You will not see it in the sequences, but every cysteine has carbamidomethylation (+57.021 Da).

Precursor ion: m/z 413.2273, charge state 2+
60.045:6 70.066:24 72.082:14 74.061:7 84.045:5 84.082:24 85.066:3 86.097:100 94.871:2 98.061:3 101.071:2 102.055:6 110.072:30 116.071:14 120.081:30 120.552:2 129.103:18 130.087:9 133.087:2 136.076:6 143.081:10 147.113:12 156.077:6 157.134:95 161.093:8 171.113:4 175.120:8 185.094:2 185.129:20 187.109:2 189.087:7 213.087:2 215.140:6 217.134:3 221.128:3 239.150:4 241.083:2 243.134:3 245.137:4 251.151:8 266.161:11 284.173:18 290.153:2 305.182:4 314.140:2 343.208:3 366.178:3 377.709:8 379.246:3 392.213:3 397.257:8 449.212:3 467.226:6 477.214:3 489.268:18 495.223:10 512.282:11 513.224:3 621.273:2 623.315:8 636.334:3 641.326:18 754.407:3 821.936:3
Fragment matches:
Imm-L/I	86.097
a2	157.134
Imm-H	110.072
Imm-K-NH3	84.082
b2	185.129
y1-H2O	129.103
y2	284.173
y5	641.326
y1	147.113
y4	512.282
y2-H2O	266.161
int EDLH	495.223
y1-NH3	130.087
y5-H2O	623.315
y3	397.257
y6(2+)	377.709
int LH	251.151
Imm-E	102.055
int LE-CO	215.140
Imm-E-H2O	84.045
y6	754.407
int DLH	366.178
y3-H2O	379.246
int LE	243.134
Peptide: ALEDLHK - 0.99
Modifications: none | Matched intensity: 65% | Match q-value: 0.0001 | Order not fixed by the main ion series: none

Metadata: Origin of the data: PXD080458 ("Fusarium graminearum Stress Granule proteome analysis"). In terms of species, the sample is from Fusarium graminearum. The sample: extract: stress granule-enriched fraction. Protease for the digest: trypsin. The instrument was Q Exactive.